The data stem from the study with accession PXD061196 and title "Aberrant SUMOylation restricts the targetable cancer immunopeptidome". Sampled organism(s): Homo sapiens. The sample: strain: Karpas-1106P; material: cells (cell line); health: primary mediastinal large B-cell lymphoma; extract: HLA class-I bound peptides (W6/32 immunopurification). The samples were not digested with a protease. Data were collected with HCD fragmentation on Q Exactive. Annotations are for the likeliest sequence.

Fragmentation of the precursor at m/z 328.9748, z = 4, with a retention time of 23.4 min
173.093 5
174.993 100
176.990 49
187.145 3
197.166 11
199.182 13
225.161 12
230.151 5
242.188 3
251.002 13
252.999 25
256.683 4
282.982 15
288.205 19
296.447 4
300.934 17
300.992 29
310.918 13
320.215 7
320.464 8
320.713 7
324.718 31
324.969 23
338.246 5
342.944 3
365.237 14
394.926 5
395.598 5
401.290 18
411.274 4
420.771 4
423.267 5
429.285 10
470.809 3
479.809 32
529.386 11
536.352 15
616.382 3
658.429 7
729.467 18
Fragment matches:
- y2, 288.205
- y3, 401.290
- y4, 529.386
- y5, 658.429
- y6, 729.467
- y6^2, 365.237
- y7^2, 429.285
- y8^2, 479.809
- y9^2, 536.352
- y10^3, 395.598
- b2, 242.188
- y4-NH3^2, 256.683
- y5-H2O^2, 320.713
- y7-NH3^2, 420.771
- y8-H2O^2, 470.809
- b2-NH3, 225.161
- b3-NH3, 338.246
- precursor-NH3^4, 324.718
- precursor-NH3^4 M+1, 324.969
Interpretation: KLITKAEKIRL (prob. 0.99)
Modifications: none
Elemental formula: C60H113N17O15
Precursor mass error: +7.5 ppm
Backbone bonds with an ion: 9 of 10
Neutral mass: 1311.870 Da